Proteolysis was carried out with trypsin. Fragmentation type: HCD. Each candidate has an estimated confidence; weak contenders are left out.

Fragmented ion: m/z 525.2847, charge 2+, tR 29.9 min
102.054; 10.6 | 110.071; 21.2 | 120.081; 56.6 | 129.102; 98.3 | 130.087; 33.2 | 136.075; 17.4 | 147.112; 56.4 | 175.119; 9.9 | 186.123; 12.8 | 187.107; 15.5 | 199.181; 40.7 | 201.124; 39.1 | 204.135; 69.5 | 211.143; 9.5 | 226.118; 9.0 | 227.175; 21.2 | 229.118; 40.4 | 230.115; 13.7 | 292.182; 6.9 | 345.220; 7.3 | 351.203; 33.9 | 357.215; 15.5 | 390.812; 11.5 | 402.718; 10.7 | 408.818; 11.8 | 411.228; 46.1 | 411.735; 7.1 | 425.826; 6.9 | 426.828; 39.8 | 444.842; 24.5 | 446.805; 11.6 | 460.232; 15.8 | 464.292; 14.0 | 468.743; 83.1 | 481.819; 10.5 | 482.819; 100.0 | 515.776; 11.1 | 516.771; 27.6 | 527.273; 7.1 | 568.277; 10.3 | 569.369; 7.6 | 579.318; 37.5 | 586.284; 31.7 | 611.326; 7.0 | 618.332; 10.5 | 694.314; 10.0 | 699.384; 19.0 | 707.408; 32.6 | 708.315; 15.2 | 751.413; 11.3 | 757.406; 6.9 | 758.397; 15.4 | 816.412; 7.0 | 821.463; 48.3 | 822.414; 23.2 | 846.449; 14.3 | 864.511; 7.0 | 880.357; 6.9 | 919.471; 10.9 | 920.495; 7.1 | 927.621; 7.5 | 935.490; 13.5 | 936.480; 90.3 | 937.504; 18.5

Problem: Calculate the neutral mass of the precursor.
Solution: That works out to 1048.555 Da: (m/z − 1.00728) × 2.

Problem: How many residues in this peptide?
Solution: 9 residues long.

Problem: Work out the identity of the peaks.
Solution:
y1 +K: 147.11
y2 +G: 204.14
y3 +F: 351.20
y4 +L: 464.29
y5 +D: 579.32
y6 +K: 707.41
y7 +N: 821.46
y7^2+: 411.23
y8 +D: 936.48
y8^2+: 468.74
b2 +LD: 229.12
b5 +NKD: 586.28
y1-18: 129.10
y1-17: 130.09
y2-18: 186.12
y2-17: 187.11
y7-17^2+: 402.72
y8-17^2+: 460.23
b5-18: 568.28
a2: 201.12
prec-17^2+: 516.77
internal-KDL: 357.22
F immonium: 120.08

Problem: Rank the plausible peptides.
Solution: LDNKDLFGK
Confidence in the match: very high, 99%
Other possibilities: none in contention

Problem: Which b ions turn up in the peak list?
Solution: b2 and b5.